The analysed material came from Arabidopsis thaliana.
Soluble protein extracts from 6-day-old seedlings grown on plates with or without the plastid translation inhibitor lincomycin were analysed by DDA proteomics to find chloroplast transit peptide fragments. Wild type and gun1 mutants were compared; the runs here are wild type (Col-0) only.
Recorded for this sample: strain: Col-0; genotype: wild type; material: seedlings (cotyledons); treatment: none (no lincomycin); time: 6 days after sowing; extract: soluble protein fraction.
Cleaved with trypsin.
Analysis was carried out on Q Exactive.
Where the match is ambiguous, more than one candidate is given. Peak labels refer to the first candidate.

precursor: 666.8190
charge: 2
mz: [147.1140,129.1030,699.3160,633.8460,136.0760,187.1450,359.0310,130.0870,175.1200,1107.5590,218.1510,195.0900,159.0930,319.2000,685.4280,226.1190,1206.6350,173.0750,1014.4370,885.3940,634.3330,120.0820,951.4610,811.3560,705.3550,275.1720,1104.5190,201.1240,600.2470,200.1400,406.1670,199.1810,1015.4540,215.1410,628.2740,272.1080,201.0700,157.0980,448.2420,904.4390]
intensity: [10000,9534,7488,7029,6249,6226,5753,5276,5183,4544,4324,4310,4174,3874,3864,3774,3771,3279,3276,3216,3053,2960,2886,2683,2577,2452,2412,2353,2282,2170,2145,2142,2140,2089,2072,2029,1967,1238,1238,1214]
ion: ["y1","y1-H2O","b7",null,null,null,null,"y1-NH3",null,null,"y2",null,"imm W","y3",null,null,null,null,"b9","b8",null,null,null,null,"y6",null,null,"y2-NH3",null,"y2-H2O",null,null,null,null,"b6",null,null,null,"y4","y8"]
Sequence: M(ox)VAE(-h2o)QAAWETAK (0.80)
Neutral mass: 1331.623 Da